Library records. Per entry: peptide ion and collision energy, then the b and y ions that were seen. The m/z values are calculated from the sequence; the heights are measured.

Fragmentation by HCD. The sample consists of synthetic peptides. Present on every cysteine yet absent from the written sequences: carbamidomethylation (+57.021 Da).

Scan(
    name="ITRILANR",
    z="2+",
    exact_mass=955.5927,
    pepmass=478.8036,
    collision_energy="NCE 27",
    mz=[175.1190,215.1390,289.1619,360.1990,371.2401,371.7378,422.2616,473.2831,484.3242,586.3671,597.4083,668.4454,742.4683,782.4883],
    intensity=[999,210,70,220,210,120,879,320,70,470,170,230,80,539],
    ion=["y1","b2","y2","y3","b3","y6++","y7++","y4","b4","y5","b5","b6","y6","b7"]
)

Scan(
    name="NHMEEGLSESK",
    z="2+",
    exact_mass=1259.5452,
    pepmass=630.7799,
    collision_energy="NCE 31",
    mz=[147.1128,234.1448,252.1091,383.1496,450.2195,573.7584,620.3250,641.2348,698.2562,749.3676,811.3403,878.4102,1009.4506,1027.4149],
    intensity=[220,450,989,260,210,430,150,100,100,100,70,490,999,60],
    ion=["y1","y2","b2","b3","y4","y10++","y6","b5","b6","y7","b7","y8","y9","b9"]
)

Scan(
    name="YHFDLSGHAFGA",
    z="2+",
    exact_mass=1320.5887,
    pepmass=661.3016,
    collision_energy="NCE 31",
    mz=[147.0764,294.1448,301.1295,448.1979,479.2143,502.2408,514.7328,559.2623,563.2249,579.7700,588.2671,616.7778,646.2944,676.3090,759.3784,820.3624,874.4053,957.4213,1021.4738,1028.4585],
    intensity=[30,90,999,160,470,90,360,60,90,150,50,50,60,40,70,170,130,60,390,70],
    ion=["y2","y3","b2","b3","b8++","y5","b9++","y6","b4","y11++","b10++","b11++","y7","b5","y8","b7","y9","b8","y10","b9"]
)

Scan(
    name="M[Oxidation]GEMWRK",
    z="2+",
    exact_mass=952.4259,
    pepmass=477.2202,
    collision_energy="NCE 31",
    mz=[147.1128,205.0641,303.2139,310.6705,334.1067,375.1918,403.7025,465.1472,489.2932,620.3337,749.3763,806.3978],
    intensity=[490,450,519,90,420,120,210,90,929,999,420,879],
    ion=["y1","b2","y2","y4++","b3","y5++","y6++","b4","y3","y4","y5","y6"]
)

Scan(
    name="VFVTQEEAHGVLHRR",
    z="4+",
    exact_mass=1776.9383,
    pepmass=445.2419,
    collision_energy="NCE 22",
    mz=[175.1190,247.1441,346.2125,369.2301,437.7596,444.5691,473.2781,478.2516,511.2744,537.7994,560.2972,602.3207,666.3500,716.8738,766.4080],
    intensity=[10,350,30,10,30,140,50,539,999,90,300,280,390,430,20],
    ion=["y1","b2","b3","y6++","y7++","y11+++","y8++","y12+++","y13+++","y9++","y14+++","y10++","y11++","y12++","y13++"]
)

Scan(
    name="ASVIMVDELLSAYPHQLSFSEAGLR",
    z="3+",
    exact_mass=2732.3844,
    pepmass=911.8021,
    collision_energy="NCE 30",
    mz=[159.0764,175.1190,258.1448,345.2245,371.2289,416.2616,502.2694,545.3042,601.3378,622.8228,632.3362,671.3491,752.8808,779.4046,788.3994,831.9153,845.4073,866.4366,888.4574,944.9995,958.4914,979.5208,1009.5208,1067.0342,1107.5793,1116.5684,1182.0886,1238.6306,1244.6382,1341.6909,1504.7543,1662.8235],
    intensity=[77,121,351,44,351,143,187,33,33,417,121,670,241,88,143,351,33,307,307,110,44,351,165,439,318,439,329,121,143,999,121,110],
    ion=["b2","y1","b3","y3","b4","y4","b5","y5","b6","y11++","y6","y12++","y13++","y7","y14++","y15++","b8","y8","y16++","y17++","b9","y9","y18++","y19++","y10","y20++","y21++","y22++","y11","y12","y13","y15"]
)

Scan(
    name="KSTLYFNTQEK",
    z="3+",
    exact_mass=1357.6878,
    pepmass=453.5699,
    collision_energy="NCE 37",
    mz=[147.1128,216.1343,253.1345,276.1554,317.1819,404.2140,430.2660,505.2617,593.3293,619.3046,740.3978,766.3730,929.4363],
    intensity=[418,351,40,580,229,324,999,904,540,985,67,378,27],
    ion=["y1","b2","y4++","y2","b3","y3","b4","y4","b5","y5","b6","y6","y7"]
)

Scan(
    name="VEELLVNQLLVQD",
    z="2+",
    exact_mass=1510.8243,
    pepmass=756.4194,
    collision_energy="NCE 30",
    mz=[134.0448,229.1183,262.1034,358.1609,361.1718,471.2449,474.2558,584.3290,587.3399,683.3974,797.4404,829.4414,925.4989,1038.5830,1151.6670],
    intensity=[90,270,999,350,330,300,80,440,60,210,70,70,360,360,140],
    ion=["y1","b2","y2","b3","y3","b4","y4","b5","y5","b6","b7","y7","b8","b9","b10"]
)

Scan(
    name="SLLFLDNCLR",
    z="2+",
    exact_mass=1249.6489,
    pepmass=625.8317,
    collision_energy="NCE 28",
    mz=[175.1190,201.1234,288.2030,314.2074,395.6974,448.2337,461.2758,469.2317,525.7737,562.2766,574.3599,677.3035,790.3876,937.4560,1050.5400],
    intensity=[80,869,30,589,40,50,130,110,160,230,30,689,989,999,350],
    ion=["y1","b2","y2","b3","y6++","y3","b4","y7++","y8++","y4","b5","y5","y6","y7","y8"]
)

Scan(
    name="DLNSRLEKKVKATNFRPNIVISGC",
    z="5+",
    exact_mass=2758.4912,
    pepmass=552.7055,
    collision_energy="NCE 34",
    mz=[179.0485,229.1183,236.0699,323.1020,542.8091,592.3433,656.3908,691.9094,704.7273,742.4332,775.4448,813.1395],
    intensity=[999,50,140,20,30,60,30,10,150,220,160,20],
    ion=["y1","b2","y2","y3","b9++","b10++","b11++","b12++","b18+++","b13++","b20+++","b21+++"]
)